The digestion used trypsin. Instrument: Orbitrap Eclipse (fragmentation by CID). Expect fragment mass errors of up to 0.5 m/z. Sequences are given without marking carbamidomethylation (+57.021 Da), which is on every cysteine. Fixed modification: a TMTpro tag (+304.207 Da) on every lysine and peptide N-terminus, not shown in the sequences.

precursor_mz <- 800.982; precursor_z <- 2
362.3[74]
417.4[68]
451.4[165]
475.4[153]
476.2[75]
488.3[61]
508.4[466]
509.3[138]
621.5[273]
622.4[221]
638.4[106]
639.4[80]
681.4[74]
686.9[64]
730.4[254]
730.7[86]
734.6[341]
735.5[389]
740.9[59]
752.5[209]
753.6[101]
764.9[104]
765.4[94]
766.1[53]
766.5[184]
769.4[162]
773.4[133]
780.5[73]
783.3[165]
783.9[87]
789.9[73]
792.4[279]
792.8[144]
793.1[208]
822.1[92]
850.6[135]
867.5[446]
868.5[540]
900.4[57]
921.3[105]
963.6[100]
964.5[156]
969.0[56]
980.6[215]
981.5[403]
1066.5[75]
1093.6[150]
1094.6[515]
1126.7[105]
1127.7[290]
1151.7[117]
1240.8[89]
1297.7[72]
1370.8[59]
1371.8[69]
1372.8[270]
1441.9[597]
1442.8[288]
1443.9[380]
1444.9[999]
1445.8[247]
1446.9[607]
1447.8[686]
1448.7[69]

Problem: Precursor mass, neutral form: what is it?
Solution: M = (m/z − 1.00728) × 2 = 1599.949 Da.

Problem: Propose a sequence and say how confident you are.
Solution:
- GIYNDILGK (confidence 99%)

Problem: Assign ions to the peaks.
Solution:
mz,ion
362.3,b1
451.4,y1
475.4,b2
508.4,y2
509.3,y2 isotope
621.5,y3
638.4,b3
734.6,y4
752.5,b4
753.6,b4 isotope
867.5,b5
963.6,y6
980.6,b6
1093.6,b7
1126.7,y7